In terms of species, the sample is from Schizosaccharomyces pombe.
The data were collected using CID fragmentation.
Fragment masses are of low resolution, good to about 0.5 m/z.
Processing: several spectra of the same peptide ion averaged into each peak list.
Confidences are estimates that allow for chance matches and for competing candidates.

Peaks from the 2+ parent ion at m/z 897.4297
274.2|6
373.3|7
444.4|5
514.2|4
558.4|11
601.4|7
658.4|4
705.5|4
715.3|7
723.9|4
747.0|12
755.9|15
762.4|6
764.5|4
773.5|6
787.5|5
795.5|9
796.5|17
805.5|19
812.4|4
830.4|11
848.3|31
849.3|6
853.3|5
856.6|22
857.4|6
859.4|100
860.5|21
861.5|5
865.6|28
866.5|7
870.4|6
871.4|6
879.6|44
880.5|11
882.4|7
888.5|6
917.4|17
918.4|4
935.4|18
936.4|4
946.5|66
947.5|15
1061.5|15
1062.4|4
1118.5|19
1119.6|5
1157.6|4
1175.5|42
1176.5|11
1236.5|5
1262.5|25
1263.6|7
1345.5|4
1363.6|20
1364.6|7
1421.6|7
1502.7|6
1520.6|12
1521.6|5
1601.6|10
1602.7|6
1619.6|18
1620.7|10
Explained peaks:
  274.2 y2+
  373.3 y3+
  444.4 y4+
  514.2 b5-H2O+
  558.4 y5+
  601.4 b6-H2O+
  658.4 b7-H2O+
  715.3 b8-H2O+
  747.0 y15-H2O++
  755.9 y15++
  762.4 y7+
  796.5 y16-H2O++
  805.5 y16++
  830.4 b9-H2O+
  848.3 b9+
  849.3 b9+ 13C
  859.4 y8+
  860.5 y8+ 13C
  888.5 precursor-H2O++
  917.4 b10-H2O+
  935.4 b10+
  936.4 b10+ 13C
  946.5 y9+
  947.5 y9+ 13C
  1061.5 y10+
  1062.4 y10+ 13C
  1118.5 y11+
  1119.6 y11+ 13C
  1157.6 y12-H2O+
  1175.5 y12+
  1176.5 y12+ 13C
  1236.5 b13+
  1262.5 y13+
  1263.6 y13+ 13C
  1345.5 y14-H2O+
  1363.6 y14+
  1364.6 y14+ 13C
  1421.6 b15+
  1502.7 b16-H2O+
  1520.6 b16+
  1521.6 b16+ 13C
  1601.6 b17-H2O+
  1619.6 b17+
  1620.7 b17+ 13C
Proposed peptide: IAVM(+15.99)TSGGDSPGM(+15.99)NAVVR, confident
Modified residues: oxidation on M4 and oxidation on M13; Chemical formula: C72H124N22O27S2; Calculated monoisotopic mass: 1792.8448 Da; Organism: Schizosaccharomyces pombe